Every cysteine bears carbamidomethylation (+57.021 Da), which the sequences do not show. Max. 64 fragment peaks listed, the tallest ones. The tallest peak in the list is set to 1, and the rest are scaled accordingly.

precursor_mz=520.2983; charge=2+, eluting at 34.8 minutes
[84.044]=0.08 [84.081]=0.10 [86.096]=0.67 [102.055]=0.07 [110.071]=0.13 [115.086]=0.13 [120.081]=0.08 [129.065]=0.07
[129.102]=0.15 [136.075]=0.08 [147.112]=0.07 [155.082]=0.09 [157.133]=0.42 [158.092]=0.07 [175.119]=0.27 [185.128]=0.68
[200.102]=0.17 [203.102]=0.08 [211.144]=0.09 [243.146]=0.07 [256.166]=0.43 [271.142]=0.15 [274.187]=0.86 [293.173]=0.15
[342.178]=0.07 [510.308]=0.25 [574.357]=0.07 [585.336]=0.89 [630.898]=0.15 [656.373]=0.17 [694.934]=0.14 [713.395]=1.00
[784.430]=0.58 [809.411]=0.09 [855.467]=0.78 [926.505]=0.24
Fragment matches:
ion	m/z
y1 +R	175.119
y2 +V	274.187
y5 +PVD	585.336
y5²⁺	293.173
y6 +A	656.373
y7 +G	713.395
y8 +A	784.430
y9 +A	855.467
y10 +A	926.505
b2 +LA	185.128
b3 +A	256.166
y1-NH3	158.092
a2	157.133
AG internal	129.065
AAG internal	200.102
AAAG internal	271.142
L/I immonium	86.096
Best match: LAAAGAPVDVR
Probability correct: 0.99
Could also be: none in contention
Formula: C45H78N14O14 | Calculated monoisotopic mass: 1038.5822 Da | Mass error: -0.1 ppm | Explained intensity: 79% | Bonds covered: 8 of 10 | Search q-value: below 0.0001 | Taxon: Toxoplasma gondii | Order not fixed by the main ion series: P7-D9

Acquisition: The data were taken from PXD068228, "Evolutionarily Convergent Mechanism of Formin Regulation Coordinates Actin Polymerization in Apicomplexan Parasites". The material is from Toxoplasma gondii ME49. Sample conditions: strain: ME49; extract: in-gel tryptic digest. Proteolysis was carried out with trypsin. Measurements were performed with Orbitrap Eclipse as the instrument.